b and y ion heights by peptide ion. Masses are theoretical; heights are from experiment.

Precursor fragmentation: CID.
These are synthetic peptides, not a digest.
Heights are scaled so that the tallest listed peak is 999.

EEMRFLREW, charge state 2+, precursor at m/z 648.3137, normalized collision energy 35
205.097	15	y1
259.092	10	b2
302.166	1	y4^2+
334.140	2	y2
347.155	1	b5^2+
390.133	4	b3
403.697	11	b6^2+
453.751	9	y6^2+
481.747	132	b7^2+
490.241	88	y3
519.271	999	y7^2+
546.234	239	b4
546.269	239	b8^2+
583.792	184	y8^2+
603.325	46	y4
693.302	11	b5
750.393	95	y5
806.387	28	b6
906.494	1	y6
962.488	4	b7
1037.535	1	y7
1091.530	5	b8
1166.578	1	y8

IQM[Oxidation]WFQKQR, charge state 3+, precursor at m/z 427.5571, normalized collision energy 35
152.092	1	y2^2+
175.119	23	y1
216.140	6	y3^2+
242.150	139	b2
280.169	7	y4^2+
303.178	30	y2
353.703	42	y5^2+
389.185	15	b3
431.272	14	y3
446.743	92	y6^2+
520.261	772	y7^2+
559.331	28	y4
584.290	999	y8^2+
706.399	15	y5
722.333	8	b5
850.392	3	b6
892.479	8	y6
978.487	1	b7

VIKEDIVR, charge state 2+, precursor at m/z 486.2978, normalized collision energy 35
175.119	44	y1
213.160	78	b2
251.653	1	y4^2+
274.187	18	y2
316.174	1	y5^2+
341.255	13	b3
380.222	999	y6^2+
387.271	112	y3
399.242	11	b7^2+
436.764	216	y7^2+
470.297	66	b4
502.298	125	y4
585.324	84	b5
631.341	486	y5
698.408	17	b6
759.436	668	y6
797.477	48	b7
872.520	13	y7

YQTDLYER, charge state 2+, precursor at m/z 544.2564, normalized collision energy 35
175.119	12	y1
290.658	1	y4^2+
292.129	377	b2
304.162	30	y2
348.172	1	y5^2+
393.177	47	b3
398.695	1	y6^2+
462.725	27	y7^2+
467.225	87	y3
508.204	27	b4
580.309	63	y4
621.288	30	b5
695.336	146	y5
784.351	12	b6
796.384	999	y6
913.394	12	b7
924.442	17	y7

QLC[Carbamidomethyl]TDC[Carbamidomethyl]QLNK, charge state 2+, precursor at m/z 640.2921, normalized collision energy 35
242.150	136	b2
261.156	451	y2
331.668	5	y5^2+
374.240	262	y3
389.182	1	y6^2+
402.181	115	b3
502.298	275	y4
503.228	68	b4
519.721	863	y8^2+
576.263	107	y9^2+
618.255	266	b5
662.329	795	y5
777.356	655	y6
778.286	231	b6
878.404	999	y7
906.344	49	b7
1019.428	109	b8
1038.434	840	y8
1133.471	92	b9
1151.518	28	y9

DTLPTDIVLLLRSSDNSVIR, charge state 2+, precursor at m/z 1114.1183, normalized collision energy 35
330.166	1	b3
387.271	9	y3
427.219	19	b4
474.303	17	y4
528.266	9	b5
588.346	501	y5
630.357	15	y11^2+
643.293	11	b6
703.373	30	y6
719.419	9	b13^2+
736.433	30	y13^2+
756.377	20	b7
790.405	35	y7
792.975	999	y14^2+
820.449	15	b15^2+
850.489	54	y15^2+
855.446	22	b8
877.437	124	y8
877.470	124	b16^2+
920.986	12	b17^2+
968.530	26	b9
970.520	19	b18^2+
1006.081	32	y18^2+
1027.062	21	b19^2+
1033.538	20	y9
1081.614	54	b10
1146.623	22	y10
1194.698	11	b11
1259.707	56	y11
1350.799	50	b12
1372.791	12	y12
1437.831	21	b13
1471.859	26	y13
1524.863	118	b14
1584.943	11	y14
1639.890	416	b15
1699.970	3	y15
1753.933	11	b16
1801.018	18	y16
1840.965	10	b17
1898.071	3	y17
1940.033	12	b18